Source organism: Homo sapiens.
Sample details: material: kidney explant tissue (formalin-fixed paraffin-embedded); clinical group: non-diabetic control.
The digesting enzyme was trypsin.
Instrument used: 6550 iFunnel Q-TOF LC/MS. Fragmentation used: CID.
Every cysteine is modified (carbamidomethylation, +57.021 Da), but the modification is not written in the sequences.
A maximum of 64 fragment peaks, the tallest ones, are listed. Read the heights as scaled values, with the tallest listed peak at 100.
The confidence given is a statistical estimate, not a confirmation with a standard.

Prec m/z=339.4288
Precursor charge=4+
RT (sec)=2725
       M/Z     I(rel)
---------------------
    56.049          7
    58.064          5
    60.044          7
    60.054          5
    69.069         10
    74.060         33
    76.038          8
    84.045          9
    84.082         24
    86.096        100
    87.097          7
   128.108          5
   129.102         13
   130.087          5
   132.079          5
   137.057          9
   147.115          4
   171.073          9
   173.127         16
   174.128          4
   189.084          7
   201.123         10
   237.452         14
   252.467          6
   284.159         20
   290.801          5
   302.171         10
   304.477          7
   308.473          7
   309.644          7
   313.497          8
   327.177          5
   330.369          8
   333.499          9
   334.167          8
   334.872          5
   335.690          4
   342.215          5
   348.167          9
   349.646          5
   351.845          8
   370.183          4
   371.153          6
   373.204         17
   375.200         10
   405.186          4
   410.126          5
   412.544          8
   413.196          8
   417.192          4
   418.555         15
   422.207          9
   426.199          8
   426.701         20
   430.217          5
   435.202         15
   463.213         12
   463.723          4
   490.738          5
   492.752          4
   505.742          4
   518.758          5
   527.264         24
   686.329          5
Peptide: no confident match
Measured neutral mass: 1353.686 Da